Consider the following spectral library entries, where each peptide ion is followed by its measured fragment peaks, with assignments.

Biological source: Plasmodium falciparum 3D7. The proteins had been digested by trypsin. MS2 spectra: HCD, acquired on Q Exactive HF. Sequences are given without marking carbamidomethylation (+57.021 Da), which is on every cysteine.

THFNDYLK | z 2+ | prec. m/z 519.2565
<mz>72.081</mz><i>15</i>, <mz>74.061</mz><i>10</i> a(1), <mz>84.045</mz><i>10</i>, <mz>84.081</mz><i>53</i> immonium K-NH3, <mz>86.097</mz><i>100</i> immonium L/I, <mz>110.072</mz><i>43</i> immonium H, <mz>120.081</mz><i>22</i> immonium F, <mz>122.071</mz><i>7</i>, <mz>129.102</mz><i>50</i> y(1)-H2O, <mz>130.086</mz><i>46</i> y(1)-NH3
<mz>136.076</mz><i>71</i> immonium Y, <mz>147.113</mz><i>57</i> y(1), <mz>166.061</mz><i>19</i>, <mz>167.093</mz><i>35</i>, <mz>175.119</mz><i>22</i>, <mz>195.088</mz><i>39</i>, <mz>204.077</mz><i>7</i>, <mz>211.119</mz><i>14</i> a(2), <mz>220.401</mz><i>22</i>, <mz>221.103</mz><i>10</i> b(2)-H2O
<mz>222.087</mz><i>19</i>, <mz>239.114</mz><i>76</i> b(2), <mz>260.197</mz><i>20</i> y(2), <mz>262.118</mz><i>11</i> internal-FN, <mz>285.134</mz><i>8</i> internal-HF, <mz>299.061</mz><i>13</i>, <mz>377.145</mz><i>31</i> internal-FND, <mz>386.181</mz><i>15</i> b(3), <mz>393.139</mz><i>12</i> internal-NDY, <mz>423.259</mz><i>14</i> y(3)
<mz>468.732</mz><i>20</i> y(7)++, <mz>500.756</mz><i>43</i>, <mz>512.214</mz><i>11</i>, <mz>514.204</mz><i>12</i> internal-HFND, <mz>540.206</mz><i>8</i> internal-FNDY, <mz>615.250</mz><i>27</i> b(5), <mz>778.317</mz><i>9</i> b(6), <mz>799.398</mz><i>35</i> y(6), <mz>886.429</mz><i>7</i>, <mz>1014.528</mz><i>13</i>
Match probability: 99%